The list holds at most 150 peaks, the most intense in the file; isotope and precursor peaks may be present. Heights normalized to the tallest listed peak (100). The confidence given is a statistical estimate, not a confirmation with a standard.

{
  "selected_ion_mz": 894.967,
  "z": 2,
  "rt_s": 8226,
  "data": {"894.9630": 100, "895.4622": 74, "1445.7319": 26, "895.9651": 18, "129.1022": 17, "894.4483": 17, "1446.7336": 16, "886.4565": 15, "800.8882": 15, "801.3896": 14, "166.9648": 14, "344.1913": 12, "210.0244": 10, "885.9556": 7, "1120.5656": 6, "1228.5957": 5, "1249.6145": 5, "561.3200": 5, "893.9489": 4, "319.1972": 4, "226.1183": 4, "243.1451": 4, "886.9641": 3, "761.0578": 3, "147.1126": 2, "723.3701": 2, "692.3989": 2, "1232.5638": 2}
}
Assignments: 147.1126 y1, 319.1972 y3, 561.3200 y5, 1120.5656 y10, 1249.6145 y11, 1445.7319 y13, 723.3701 y13 2+, 243.1451 b2, 344.1913 b3, 1228.5957 b11, 129.1022 y1-H2O, 226.1183 b2-NH3, 885.9556 p-H2O 2+, 886.4565 p-NH3 2+, 894.9630 p 2+, 886.9641 p-NH3 2+ isotope, 895.4622 p 2+ isotope, 895.9651 p 2+ 2nd isotope, 1446.7336 y13 isotope
Interpretation: KNTPVETELTDIETAK (uncertain, 45%); alternatively KNTPVETEITDIETAK (uncertain, 45%)
These differ only by I and L, which have the same mass.
Neutral mass: 1787.919 Da

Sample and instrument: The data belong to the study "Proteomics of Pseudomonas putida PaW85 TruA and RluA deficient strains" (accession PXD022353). Sample from Pseudomonas putida KT2440. Experimental condition: strain: PaW85 (KT2440 isogenic); material: whole cells; genotype: wild type; medium: M9 glucose + casamino acids; time: mid-log phase. Enzyme used for proteolysis: trypsin. The mass spectrometer was LTQ Orbitrap XL.